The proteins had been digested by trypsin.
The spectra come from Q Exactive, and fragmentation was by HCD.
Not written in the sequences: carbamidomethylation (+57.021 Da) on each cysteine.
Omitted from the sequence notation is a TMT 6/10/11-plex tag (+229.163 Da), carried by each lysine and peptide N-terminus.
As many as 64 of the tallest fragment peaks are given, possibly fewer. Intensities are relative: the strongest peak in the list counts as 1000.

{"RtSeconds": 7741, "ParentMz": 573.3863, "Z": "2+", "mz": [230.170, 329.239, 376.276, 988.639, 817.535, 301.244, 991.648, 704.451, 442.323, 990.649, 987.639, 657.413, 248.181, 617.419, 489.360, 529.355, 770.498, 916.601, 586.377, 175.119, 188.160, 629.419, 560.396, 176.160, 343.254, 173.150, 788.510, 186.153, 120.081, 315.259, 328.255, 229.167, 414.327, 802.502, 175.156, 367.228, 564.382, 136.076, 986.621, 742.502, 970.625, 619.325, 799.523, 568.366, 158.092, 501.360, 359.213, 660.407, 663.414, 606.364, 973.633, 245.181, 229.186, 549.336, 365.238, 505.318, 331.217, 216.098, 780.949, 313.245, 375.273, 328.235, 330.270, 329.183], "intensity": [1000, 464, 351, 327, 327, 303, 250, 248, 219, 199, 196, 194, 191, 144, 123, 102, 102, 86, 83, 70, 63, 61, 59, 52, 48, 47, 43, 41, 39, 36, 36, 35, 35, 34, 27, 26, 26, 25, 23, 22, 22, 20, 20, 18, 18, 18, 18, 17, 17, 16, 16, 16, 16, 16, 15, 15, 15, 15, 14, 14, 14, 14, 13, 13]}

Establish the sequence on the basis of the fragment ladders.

Precursor record: m/z 573.3863 | charge 2+ | neutral mass 1144.758 Da.

y ladder, starting at 19.018 for water plus a proton, read from the C-terminus:
y1 376.276: +357.258 = K(+229.16)
y2 489.360: +113.084 = L/I
y3 560.396: +71.036 = A
y4 617.419: +57.023 = G
y5 704.451: +87.032 = S
y6 817.535: +113.084 = L/I
Step from the last y ion to MH+: 328.23 = V with the terminal +229.16

The b series goes from the N-terminus, and its starting value is a proton (1.007):
b1 329.239: +328.232 = V with the terminal +229.16
b2 442.323: +113.084 = L/I
b3 529.355: +87.032 = S
b4 586.377: +57.022 = G
b5 657.413: +71.036 = A
b6 770.498: +113.085 = L/I
MH+ minus water minus the last b ion: 357.26 = K(+229.16)

Match = VLSGALK, mass (calc.) = 1144.759 Da. Caveat: nothing in these steps tells L from I.

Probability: 0.99
Peak labels: int SGA 216.098, intact tag 230.170, a1 301.244, int LSGA 329.183, b1 329.239, y1 376.276, a2 414.327, b2 442.323, y2 489.360, a3 501.360, b3 529.355, y3 560.396, precursor-18^2 564.382, b4-18 568.366, b4 586.377, y4 617.419, a5 629.419, b5 657.413, y5 704.451, a6 742.502, b6 770.498, y6-18 799.523, y6 817.535